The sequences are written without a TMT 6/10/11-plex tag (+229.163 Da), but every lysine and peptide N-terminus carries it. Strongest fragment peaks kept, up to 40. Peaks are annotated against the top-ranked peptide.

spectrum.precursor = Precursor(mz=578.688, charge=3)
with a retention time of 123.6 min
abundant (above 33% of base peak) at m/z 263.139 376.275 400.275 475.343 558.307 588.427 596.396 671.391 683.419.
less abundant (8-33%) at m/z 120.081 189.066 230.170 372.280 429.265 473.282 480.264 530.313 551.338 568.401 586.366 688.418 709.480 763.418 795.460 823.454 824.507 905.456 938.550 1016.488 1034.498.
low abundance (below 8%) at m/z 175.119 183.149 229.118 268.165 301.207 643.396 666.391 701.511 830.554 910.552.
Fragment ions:
| m/z | ion |
|---|---|
| 175.12 | y1 +R |
| 473.28 | y4 +GLQ |
| 586.37 | y5 +L |
| 683.42 | y6 +P |
| 910.55 | y8 +NI |
| 400.28 | b2 +GL |
| 596.40 | b4 +PV |
| 709.48 | b5 +L |
| 824.51 | b6 +D |
| 938.55 | b7 +N |
| 666.39 | y6-NH3 |
| 372.28 | a2 |
| 568.40 | a4 |
| 268.17 | PLG internal |
| 230.17 | intact tag |
Best candidate: GLPVLDNIPLGLQR
Certainty: near certain
Formula: C76[13C]4H137N20[15N]O21
Explained intensity: 42%
Organism: Drosophila melanogaster
Measured neutral mass: 1733.042 Da
Residues the ladder does not order: G1-L2, P3-V4, G11-Q13

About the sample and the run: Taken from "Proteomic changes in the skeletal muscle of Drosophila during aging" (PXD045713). The analysed material came from Drosophila melanogaster. Conditions of this sample: run type: fraction series; strain: w1118; material: thorax (skeletal muscle), male; mixed conditions: age 1 week and 8 weeks; fraction: 7. Protease for the digest: trypsin. Instrument: Orbitrap Fusion; fragmentation: HCD.